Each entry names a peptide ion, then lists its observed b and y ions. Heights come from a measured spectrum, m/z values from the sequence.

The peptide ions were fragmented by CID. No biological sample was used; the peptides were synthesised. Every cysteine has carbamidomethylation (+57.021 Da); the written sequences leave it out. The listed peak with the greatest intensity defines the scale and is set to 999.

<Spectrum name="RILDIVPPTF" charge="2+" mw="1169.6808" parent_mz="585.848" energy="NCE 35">
<Mz>166.086 267.134 270.192 306.197 355.732 364.187 383.277 404.258 452.784 461.239 498.303 503.308 560.308 611.388 673.392 710.456 788.419 807.509 901.503 904.561 1005.609</Mz>
<I>1 3 1 1 2 14 6 8 9 964 6 51 31 36 2 999 4 15 1 1 20</I>
<annotation>"y1" "y2" "b2" "b5++" "b6++" "y3" "b3" "b7++" "b8++" "y4" "b4" "b9++" "y5" "b5" "y6" "b6" "y7" "b7" "y8" "b8" "b9"</annotation>
</Spectrum>

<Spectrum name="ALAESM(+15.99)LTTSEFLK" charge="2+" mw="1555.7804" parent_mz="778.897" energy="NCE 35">
<Mz>256.166 260.197 385.208 407.265 413.221 472.240 536.308 543.281 586.797 619.276 623.340 651.318 686.837 724.388 732.360 743.379 825.435 833.407 934.455 938.519 1021.487 1085.555 1150.530 1172.587 1297.598 1301.629 1372.667 1410.682</Mz>
<I>52 61 125 217 6 76 255 14 115 148 428 117 592 607 341 116 999 171 114 608 112 366 100 782 110 245 206 213</I>
<annotation>"b3" "y2" "b4" "y3" "y7++" "b5" "y4" "y9++" "y10++" "b6" "y5" "y11++" "y12++" "y6" "b7" "y13++" "y7" "b8" "b9" "y8" "b10" "y9" "b11" "y10" "b12" "y11" "y12" "b13"</annotation>
</Spectrum>

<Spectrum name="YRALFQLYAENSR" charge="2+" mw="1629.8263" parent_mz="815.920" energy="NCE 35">
<Mz>262.151 320.172 370.172 376.194 390.214 391.209 490.743 504.293 505.237 528.287 564.278 576.274 620.820 628.327 651.361 656.338 685.349 728.865 734.389 739.337 779.420 852.421 892.504 980.480 1055.567 1126.604 1127.548 1240.632 1255.647 1311.669 1369.690 1456.722</Mz>
<I>44 261 18 479 30 99 20 131 167 36 32 358 27 20 224 24 104 43 181 723 399 579 534 556 615 371 977 358 732 999 190 132</I>
<annotation>"y2" "b2" "y6++" "y3" "b6++" "b3" "y8++" "b4" "y4" "b8++" "y9++" "y5" "y10++" "b10++" "b5" "y11++" "b11++" "b12++" "y12++" "y6" "b6" "y7" "b7" "y8" "b8" "b9" "y9" "y10" "b10" "y11" "b11" "b12"</annotation>
</Spectrum>

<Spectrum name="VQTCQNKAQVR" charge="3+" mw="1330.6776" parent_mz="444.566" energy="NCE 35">
<Mz>175.119 228.134 237.145 274.187 301.193 329.182 358.214 402.246 422.243 430.208 465.727 473.283 489.213 502.259 529.756 552.783 579.290 601.378 616.812 617.271 715.421 731.314 843.480 859.409 930.446 1058.505</Mz>
<I>3 98 4 6 6 10 13 16 9 4 3 26 2 50 1 999 2 5 120 120 2 2 1 1 1 1</I>
<annotation>"y1" "b2" "y4++" "y2" "y5++" "b3" "y6++" "y3" "y7++" "b7++" "b8++" "y4" "b4" "y8++" "b9++" "y9++" "b10++" "y5" "y10++" "b5" "y6" "b6" "y7" "b7" "b8" "b9"</annotation>
</Spectrum>

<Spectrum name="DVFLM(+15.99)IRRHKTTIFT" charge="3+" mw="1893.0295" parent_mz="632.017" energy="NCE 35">
<Mz>215.103 267.134 362.171 380.218 424.237 446.241 475.255 481.266 502.288 524.292 580.338 582.313 592.821 622.291 636.880 656.869 707.393 710.398 710.408 735.375 757.917 766.940 814.459 840.474 847.467 887.993 891.476 1003.568 1047.577 1159.669 1184.636 1272.754</Mz>
<I>66 121 26 7 13 16 21 9 23 61 54 23 868 41 9 62 320 72 72 45 184 126 999 486 57 933 18 5 8 2 1 1</I>
<annotation>"b2" "y2" "b3" "y3" "y7++" "b7++" "b4" "y4" "y8++" "b8++" "y9++" "y5" "b9++" "b5" "y10++" "b10++" "b11++" "y11++" "y6" "b6" "b12++" "y12++" "b13++" "y13++" "y7" "b14++" "b7" "y8" "b8" "y9" "b9" "y10"</annotation>
</Spectrum>